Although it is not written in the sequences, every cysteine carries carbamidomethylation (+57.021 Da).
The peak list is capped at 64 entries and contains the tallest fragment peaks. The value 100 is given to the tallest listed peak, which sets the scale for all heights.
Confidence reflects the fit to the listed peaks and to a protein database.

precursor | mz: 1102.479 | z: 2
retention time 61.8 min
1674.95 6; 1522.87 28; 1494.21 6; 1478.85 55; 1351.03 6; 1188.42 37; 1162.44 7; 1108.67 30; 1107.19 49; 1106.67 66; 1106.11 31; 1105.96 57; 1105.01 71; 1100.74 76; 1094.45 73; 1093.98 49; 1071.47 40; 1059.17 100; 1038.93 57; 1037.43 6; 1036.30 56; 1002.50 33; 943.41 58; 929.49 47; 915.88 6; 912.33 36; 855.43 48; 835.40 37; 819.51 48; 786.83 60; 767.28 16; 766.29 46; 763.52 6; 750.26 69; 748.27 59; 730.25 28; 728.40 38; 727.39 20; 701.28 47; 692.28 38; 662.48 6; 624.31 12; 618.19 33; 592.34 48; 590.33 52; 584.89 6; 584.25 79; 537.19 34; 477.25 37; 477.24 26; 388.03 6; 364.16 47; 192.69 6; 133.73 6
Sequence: FGNCGTEYCLFQHILCGK, probability 0.90
Formula: C96H142N26O28S3
Intensity explained: 20%
Bonds covered: 6 of 17
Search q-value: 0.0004
Measured neutral mass: 2202.943 Da
Order not fixed by the main ion series: F1-N3, C4-E7, Y8-Q12, C16-K18
Annotation: 364.16 is y3, 477.25 is y4, 590.33 is y5, 727.39 is y6, 748.27 is b7-H2O, 766.29 is b7, 912.33 is b8-NH3, 943.41 is y15++, 1093.98 is precursor-NH3++

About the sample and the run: Sample conditions: organism: Macaca fascicularis; material: sperm. Proteolysis was carried out with trypsin. Tandem mass spectra were obtained on timsTOF Pro.